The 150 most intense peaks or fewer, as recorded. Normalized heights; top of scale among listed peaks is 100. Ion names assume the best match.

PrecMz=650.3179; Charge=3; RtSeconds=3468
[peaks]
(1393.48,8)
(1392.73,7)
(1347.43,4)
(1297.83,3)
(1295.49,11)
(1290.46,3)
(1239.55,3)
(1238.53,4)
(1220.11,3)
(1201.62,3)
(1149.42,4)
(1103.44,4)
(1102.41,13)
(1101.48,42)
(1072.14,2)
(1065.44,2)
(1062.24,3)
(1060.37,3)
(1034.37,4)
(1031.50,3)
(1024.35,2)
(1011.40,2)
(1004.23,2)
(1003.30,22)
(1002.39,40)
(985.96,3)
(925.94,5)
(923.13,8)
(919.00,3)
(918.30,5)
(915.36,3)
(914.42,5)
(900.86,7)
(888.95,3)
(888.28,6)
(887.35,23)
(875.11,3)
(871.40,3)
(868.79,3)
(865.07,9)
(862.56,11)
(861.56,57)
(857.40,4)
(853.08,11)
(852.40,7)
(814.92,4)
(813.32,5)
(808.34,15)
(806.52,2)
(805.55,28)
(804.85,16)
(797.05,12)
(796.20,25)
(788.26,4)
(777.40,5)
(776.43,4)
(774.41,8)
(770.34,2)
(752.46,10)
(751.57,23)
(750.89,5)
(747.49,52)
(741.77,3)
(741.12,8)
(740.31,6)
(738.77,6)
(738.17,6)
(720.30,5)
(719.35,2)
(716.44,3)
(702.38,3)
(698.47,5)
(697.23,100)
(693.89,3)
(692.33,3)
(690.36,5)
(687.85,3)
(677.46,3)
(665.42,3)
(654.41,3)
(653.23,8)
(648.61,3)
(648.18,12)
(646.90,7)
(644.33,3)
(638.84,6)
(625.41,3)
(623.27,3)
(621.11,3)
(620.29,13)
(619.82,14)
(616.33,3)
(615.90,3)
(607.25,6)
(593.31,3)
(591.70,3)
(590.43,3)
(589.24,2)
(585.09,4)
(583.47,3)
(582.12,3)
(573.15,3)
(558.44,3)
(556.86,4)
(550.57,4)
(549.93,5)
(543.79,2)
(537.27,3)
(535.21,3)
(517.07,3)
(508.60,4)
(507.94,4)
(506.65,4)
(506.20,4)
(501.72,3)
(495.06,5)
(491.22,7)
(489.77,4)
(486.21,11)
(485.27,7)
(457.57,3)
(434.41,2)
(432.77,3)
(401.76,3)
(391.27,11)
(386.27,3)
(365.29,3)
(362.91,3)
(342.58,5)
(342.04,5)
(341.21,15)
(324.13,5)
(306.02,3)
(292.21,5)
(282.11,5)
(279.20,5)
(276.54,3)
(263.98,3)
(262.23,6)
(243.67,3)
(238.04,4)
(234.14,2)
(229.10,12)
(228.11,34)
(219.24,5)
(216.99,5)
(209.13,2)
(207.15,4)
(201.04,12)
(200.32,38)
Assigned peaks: 653.23 y5, 740.31 y6 +S, 887.35 y7 +F, 1002.39 y8 +D, 1101.48 y9 +V, 1238.53 y10 +H, 619.82 y10++, 1295.49 y11 +G, 648.18 y11++, 697.23 y12++ +P, 747.49 y13++ +T, 804.85 y14++ +D, 861.56 y15++ +I, 228.11 b2 +NL, 341.21 b3 +I, 888.28 y7 iso1, 1003.30 y8 iso1, 1102.41 y9 iso1, 1239.55 y10 iso1
Candidates:
  NLIDTPGHVDFSYEVSR | very strong, 99%
Theoretical neutral mass: 1947.9327 Da
Intensity explained: 41%
Cleavages seen: 11 of 16
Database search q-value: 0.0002
Cleavage: one end was not made by the enzyme
Order taken from the database: N1-L2, Y13-R17

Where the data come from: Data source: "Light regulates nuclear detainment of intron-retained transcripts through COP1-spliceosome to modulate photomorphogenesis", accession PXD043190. The origin of the sample is Arabidopsis thaliana. Sample details: genotype: DCS6 overexpression (YFP tag); treatment: immunoprecipitation bait DCS6 (YFP tag). The protease used was trypsin. Recorded with HCD fragmentation (instrument: Orbitrap Fusion). Fragment tolerance: 0.5 m/z.